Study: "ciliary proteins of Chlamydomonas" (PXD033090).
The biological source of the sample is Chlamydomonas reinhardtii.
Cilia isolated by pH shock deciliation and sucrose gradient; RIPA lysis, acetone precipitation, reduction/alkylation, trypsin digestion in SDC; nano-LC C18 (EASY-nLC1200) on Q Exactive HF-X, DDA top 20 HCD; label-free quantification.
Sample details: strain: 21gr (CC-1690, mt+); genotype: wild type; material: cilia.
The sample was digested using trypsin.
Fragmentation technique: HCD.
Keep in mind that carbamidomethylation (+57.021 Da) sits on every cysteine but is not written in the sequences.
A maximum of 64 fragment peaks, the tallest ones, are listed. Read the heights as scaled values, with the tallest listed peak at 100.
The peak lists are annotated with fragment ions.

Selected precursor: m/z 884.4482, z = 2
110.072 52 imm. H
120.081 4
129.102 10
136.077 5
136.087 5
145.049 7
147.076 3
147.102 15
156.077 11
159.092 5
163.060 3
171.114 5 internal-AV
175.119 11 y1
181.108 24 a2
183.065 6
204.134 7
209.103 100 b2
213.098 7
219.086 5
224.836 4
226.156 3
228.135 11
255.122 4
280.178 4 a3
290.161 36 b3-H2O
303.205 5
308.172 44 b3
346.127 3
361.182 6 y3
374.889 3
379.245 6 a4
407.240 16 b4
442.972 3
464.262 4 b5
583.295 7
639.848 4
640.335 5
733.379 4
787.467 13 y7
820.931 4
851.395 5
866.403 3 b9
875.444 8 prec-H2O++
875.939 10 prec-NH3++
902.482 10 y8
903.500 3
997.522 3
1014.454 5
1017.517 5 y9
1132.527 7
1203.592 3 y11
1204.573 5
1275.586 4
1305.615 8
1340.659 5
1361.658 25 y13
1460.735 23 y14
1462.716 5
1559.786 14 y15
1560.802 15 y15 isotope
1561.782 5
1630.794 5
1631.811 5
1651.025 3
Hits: {"HAVVGTADDDTLLVGER": 0.99}
Mods: none | Theoretical neutral mass: 1766.8799 Da | Error: +1.1 ppm | Protein's organism: Chlamydomonas reinhardtii | Measured neutral mass: 1766.882 Da